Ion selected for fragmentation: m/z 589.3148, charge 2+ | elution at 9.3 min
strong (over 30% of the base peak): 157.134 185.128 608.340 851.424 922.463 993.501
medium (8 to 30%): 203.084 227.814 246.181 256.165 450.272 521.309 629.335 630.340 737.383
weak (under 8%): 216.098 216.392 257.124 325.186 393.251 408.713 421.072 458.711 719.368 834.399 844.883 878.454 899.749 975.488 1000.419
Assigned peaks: 157.134 (a2) | 185.128 (b2) | 216.098 (int(SAG)) | 246.181 (y2) | 256.165 (b3) | 257.124 (int(AAN)) | 393.251 (y3) | 450.272 (y4) | 521.309 (y5) | 608.340 (y6) | 719.368 (y7-H2O) | 737.383 (y7) | 834.399 (y8-NH3) | 851.424 (y8) | 922.463 (y9) | 975.488 (y10-H2O) | 993.501 (y10)
Possible peptides:
1. ALAANESAGFVK (99%)
Molecular formula: C52H84N14O17
Calculated monoisotopic mass: 1176.6139 Da
Error: +1.0 ppm
Share of listed intensity explained: 80%
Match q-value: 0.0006
Order not shown by the fragments: A1-L2, V11-K12

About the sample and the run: Proteolysis: trypsin. Source instrument: Orbitrap Exploris 240.